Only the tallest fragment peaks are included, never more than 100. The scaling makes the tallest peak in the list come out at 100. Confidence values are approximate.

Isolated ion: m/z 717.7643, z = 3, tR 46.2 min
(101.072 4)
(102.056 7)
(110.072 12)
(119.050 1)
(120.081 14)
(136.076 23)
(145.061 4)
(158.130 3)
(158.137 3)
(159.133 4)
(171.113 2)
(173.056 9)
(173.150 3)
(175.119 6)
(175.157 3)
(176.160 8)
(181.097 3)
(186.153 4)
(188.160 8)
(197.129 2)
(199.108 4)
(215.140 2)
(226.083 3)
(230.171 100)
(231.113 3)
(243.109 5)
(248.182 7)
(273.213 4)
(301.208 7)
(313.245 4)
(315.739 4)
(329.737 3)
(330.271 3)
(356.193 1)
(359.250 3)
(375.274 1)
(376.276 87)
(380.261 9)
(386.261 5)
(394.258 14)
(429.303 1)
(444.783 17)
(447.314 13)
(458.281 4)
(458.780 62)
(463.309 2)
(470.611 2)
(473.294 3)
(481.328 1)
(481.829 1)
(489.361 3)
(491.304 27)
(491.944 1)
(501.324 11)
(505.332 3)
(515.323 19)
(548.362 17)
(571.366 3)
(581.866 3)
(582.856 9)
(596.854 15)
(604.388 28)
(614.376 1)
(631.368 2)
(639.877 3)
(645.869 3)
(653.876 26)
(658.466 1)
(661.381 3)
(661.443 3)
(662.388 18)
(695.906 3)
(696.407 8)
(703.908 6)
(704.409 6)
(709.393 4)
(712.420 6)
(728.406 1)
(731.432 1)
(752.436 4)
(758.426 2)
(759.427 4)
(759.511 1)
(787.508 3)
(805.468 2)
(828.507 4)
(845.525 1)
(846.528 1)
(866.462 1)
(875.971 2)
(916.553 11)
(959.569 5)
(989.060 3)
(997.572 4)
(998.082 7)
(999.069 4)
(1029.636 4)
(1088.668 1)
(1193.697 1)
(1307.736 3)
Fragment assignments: [(376.276, "y1+ +K(+229.16)"), (491.304, "y2+ +D"), (604.388, "y3+ +L"), (845.525, "y5+ +QL"), (959.569, "y6+ +N"), (301.208, "b1+ +(+229.16)-A"), (658.466, "b2+ +K(+229.16)"), (329.737, "b2++"), (787.508, "b3+ +E"), (394.258, "b3++"), (916.553, "b4+ +E"), (458.780, "b4++"), (1029.636, "b5+ +I"), (515.323, "b5++"), (596.854, "b6++ +Y"), (653.876, "b7++ +N"), (359.250, "y1-NH3+"), (473.294, "y2-H2O+"), (828.507, "y5-NH3+"), (709.393, "b8-NH3++"), (273.213, "a1+"), (759.511, "a3+"), (243.109, "internal NQ"), (356.193, "internal NQL"), (101.072, "imm Q"), (102.056, "imm E"), (136.076, "imm Y"), (230.171, "whole tag"), (846.528, "y5+ 13C")]
Candidate peptides:
#1 (+229.16)-AK(+229.16)EEIYNQLLDK(+229.16): almost certain
PTMs: a TMT 6/10/11-plex tag on the N-terminus, a TMT 6/10/11-plex tag on K2 and a TMT 6/10/11-plex tag on K12 | Calculated monoisotopic mass: 2150.2556 Da | Explained intensity: 59% | Protein: Microtubule-actin cross-linking factor 1, isoforms 6/7 (Macf1, Q69ZZ9) | Location: 2303-2314 | Protein's organism: Mus musculus | Order not shown by the fragments: Q8-L9

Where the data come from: Derived from Mus musculus. Sample details: strain: C57BL/6 background; material: tibialis anterior muscle; health: mixed: healthy and Duchenne muscular dystrophy models; time: 80 weeks of age; multiplexed genotypes: wild type, mdx, mdx52 (3 mice each); fraction: IEF fraction 61. Proteolytic enzyme: trypsin. Fragmentation was carried out by HCD, with Q Exactive as the instrument.